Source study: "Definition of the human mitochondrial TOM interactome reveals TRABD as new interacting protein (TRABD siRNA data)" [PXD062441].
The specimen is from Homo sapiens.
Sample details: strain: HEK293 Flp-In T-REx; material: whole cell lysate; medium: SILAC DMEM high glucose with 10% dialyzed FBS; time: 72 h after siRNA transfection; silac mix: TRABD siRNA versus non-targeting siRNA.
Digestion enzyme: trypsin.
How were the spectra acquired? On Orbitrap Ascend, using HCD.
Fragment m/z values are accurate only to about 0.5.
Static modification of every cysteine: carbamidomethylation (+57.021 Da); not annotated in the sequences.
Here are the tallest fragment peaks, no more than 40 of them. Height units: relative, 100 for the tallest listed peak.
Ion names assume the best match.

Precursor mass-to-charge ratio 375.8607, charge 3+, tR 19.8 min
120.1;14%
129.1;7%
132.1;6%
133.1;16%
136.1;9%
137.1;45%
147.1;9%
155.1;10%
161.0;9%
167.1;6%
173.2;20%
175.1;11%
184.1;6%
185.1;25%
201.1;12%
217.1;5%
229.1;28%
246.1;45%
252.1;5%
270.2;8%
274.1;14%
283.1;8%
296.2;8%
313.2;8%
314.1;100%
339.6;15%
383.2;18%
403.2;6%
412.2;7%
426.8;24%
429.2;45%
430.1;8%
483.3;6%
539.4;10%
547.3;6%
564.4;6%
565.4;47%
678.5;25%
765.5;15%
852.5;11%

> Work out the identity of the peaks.
m/z 133.1: a1
m/z 167.1: y1-H2O
m/z 185.1: y1
m/z 246.1: a2
m/z 274.1: b2
m/z 283.1: y4++
m/z 296.2: y2-H2O
m/z 314.1: y2
m/z 383.2: y6++
m/z 412.2: y3-NH3
m/z 426.8: y7++
m/z 429.2: y3
m/z 430.1: y3 M+1
m/z 483.3: y8++
m/z 547.3: y4-H2O
m/z 565.4: y4
m/z 678.5: y5
m/z 765.5: y6
m/z 852.5: y7

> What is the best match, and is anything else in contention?
1) CLSSLK[Label:13C(6)15N(2)]DER[Label:13C(6)15N(4)] [0.99]

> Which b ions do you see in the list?
b2.

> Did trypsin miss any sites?
The peptide contains none.

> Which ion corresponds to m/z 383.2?
m/z 383.2: y6++, the last 6 residues (SLKDER), charge 2+.

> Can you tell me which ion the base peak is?
The m/z 314.1 peak is y2, meaning the last 2 residues (ER), charge 1+.